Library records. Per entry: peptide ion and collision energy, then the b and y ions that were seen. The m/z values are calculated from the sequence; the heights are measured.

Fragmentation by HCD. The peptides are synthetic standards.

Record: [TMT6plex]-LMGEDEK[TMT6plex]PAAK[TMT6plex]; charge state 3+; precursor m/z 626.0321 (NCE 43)
308.205 = 1% (y4^2)
343.254 = 62% (b1)
376.276 = 37% (y1)
447.313 = 27% (y2)
474.295 = 21% (b2)
486.834 = 16% (y5^2)
518.350 = 13% (y3)
531.316 = 9% (b3)
551.355 = 25% (y6^2)
608.869 = 5% (y7^2)
615.403 = 100% (y4)
631.347 = 10% (b7^2)
660.359 = 13% (b4)
673.390 = 1% (y8^2)
679.873 = 2% (b8^2)
701.901 = 9% (y9^2)
715.392 = 5% (b9^2)
750.910 = 2% (b10^2)
767.421 = 8% (y10^2)
775.386 = 42% (b5)
904.428 = 16% (b6)
1261.686 = 1% (b7)

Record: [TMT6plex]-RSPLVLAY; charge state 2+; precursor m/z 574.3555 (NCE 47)
182.081 = 69% (y1)
253.118 = 17% (y2)
342.224 = 83% (b4^2)
386.271 = 30% (b1)
391.758 = 43% (b5^2)
448.300 = 9% (b6^2)
473.303 = 12% (b2)
570.356 = 16% (b3)
683.440 = 100% (b4)
782.509 = 45% (b5)
895.593 = 5% (b6)

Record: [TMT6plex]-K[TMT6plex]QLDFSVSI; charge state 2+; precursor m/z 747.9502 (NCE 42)
132.102 = 4% (y1)
219.134 = 8% (y2)
472.302 = 100% (b4^2)
545.837 = 21% (b5^2)
587.428 = 5% (b1)
589.353 = 25% (b6^2)
638.887 = 2% (b7^2)
715.487 = 3% (b2)
828.571 = 1% (b3)
943.598 = 8% (b4)
1090.666 = 2% (b5)
1177.698 = 2% (b6)